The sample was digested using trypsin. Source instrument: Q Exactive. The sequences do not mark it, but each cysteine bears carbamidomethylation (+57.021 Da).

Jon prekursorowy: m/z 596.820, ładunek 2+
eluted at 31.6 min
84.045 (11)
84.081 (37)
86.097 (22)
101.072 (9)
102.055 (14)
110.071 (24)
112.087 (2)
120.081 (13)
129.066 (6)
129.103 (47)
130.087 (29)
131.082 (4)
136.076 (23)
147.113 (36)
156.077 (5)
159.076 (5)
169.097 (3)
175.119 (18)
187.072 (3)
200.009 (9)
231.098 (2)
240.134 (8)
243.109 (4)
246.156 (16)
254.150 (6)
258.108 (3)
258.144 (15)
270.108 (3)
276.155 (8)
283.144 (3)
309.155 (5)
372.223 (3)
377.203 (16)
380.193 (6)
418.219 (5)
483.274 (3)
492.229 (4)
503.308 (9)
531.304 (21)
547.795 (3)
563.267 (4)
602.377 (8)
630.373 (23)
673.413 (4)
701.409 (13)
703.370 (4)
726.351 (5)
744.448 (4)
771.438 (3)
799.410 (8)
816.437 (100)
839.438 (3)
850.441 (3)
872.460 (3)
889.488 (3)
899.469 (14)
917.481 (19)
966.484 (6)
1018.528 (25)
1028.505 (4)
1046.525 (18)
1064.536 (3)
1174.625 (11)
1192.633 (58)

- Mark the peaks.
  * 147.113 = y1
* 276.155 = y2
* 377.203 = y3
* 492.229 = y4
* 563.267 = y5
* 418.219 = b3
* 531.304 = b4
* 630.373 = b5
* 701.409 = b6
* 816.437 = b7
* 917.481 = b8
* 1046.525 = b9
* 129.103 = y1-H2O
* 130.087 = y1-NH3
* 258.144 = y2-H2O
* 1018.528 = y9-H2O
* 799.410 = b7-NH3
* 899.469 = b8-H2O
* 503.308 = a4
* 602.377 = a5
* 673.413 = a6
* 889.488 = a8
* 1192.633 = precursor
* 159.076 = internal AD-CO
* 187.072 = internal AD
* 231.098 = internal TE
* 84.045 = E-H2O immonium
* 84.081 = K-NH3 immonium
* 86.097 = L/I immonium
* 102.055 = E immonium
* 112.087 = R-NH3 immonium
* 120.081 = F immonium

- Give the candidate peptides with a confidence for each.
  - RFNIVADTEK - high

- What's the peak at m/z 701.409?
  Peak m/z 701.409 -> b6: the first 6 residues (RFNIVA), charge 1+.

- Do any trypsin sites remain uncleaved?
  Uncut after R1; total 1.

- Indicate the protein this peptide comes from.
  Tetratricopeptide repeat protein (FUT82_15070, A0A0B7GWD4, Treponema phagedenis), residues 469 to 478.

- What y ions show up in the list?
  y1, y2, y3, y4 and y5.